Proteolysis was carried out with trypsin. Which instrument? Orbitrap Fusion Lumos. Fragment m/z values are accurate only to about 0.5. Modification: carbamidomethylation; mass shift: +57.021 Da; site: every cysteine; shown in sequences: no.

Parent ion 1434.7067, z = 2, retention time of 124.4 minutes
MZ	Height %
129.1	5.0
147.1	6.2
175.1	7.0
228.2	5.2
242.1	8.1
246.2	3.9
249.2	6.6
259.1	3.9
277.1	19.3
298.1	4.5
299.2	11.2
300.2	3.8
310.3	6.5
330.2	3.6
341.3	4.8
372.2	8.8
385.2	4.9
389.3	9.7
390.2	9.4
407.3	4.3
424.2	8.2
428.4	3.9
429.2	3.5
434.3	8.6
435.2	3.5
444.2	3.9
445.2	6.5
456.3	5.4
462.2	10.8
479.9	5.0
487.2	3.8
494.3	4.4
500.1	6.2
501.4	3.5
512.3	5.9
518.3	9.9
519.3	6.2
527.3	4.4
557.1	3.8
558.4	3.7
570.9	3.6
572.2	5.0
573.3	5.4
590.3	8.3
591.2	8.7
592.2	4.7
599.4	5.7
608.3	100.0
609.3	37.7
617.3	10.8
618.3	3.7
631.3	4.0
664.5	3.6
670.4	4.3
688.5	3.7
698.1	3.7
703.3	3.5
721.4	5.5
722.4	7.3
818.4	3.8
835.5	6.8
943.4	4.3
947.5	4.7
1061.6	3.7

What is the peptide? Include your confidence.
#1 EFIQVAEEAEQDFRDLLNIPSNYK (almost certain)

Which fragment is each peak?
y_1-H2O: 129.1
y_1: 147.1
a_2: 249.2
b_2-H2O: 259.1
b_2: 277.1
y_2: 310.3
b_3-H2O: 372.2
b_3: 390.2
y_3: 424.2
y_4-NH3: 494.3
b_4-NH3: 501.4
b_4: 518.3
y_5-H2O: 590.3
y_5-NH3: 591.2
b_5-H2O: 599.4
y_5: 608.3
y_5 isotope: 609.3
b_5: 617.3
b_5 isotope: 618.3
b_6-H2O: 670.4
b_6: 688.5
y_6-H2O: 703.3
y_6: 721.4
y_7-NH3: 818.4
y_7: 835.5
y_9: 1061.6